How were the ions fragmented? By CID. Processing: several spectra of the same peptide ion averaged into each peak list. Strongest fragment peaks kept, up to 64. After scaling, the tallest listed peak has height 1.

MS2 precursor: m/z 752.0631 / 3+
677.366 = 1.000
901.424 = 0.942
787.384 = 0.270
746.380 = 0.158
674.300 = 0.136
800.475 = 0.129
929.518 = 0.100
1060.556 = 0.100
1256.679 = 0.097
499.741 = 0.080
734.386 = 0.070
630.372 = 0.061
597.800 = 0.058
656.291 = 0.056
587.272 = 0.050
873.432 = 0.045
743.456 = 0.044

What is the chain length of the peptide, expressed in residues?
The peptide has 21 residues.

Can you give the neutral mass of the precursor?
Multiplying (m/z − 1.00728) by 3 gives a neutral mass of 2253.167 Da.

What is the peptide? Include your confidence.
1. RDDLSSLNPPVMEGLDALLAK	firm

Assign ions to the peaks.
{"499.741": "b9^2", "587.272": "b5", "597.800": "b11^2", "630.372": "y6", "656.291": "b6-18", "674.300": "b6", "677.366": "y13^2", "734.386": "y14^2", "743.456": "y7", "746.380": "parent-17^3", "787.384": "b7", "800.475": "y8", "873.432": "a8", "901.424": "b8", "929.518": "y9", "1060.556": "y10", "1256.679": "y12"}

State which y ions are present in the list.
y6, y7, y8, y9, y10, y12, y13 and y14.

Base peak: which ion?
m/z 677.366 is labelled y13^2, which refers to the last 13 residues (PPVMEGLDALLAK), charge 2+.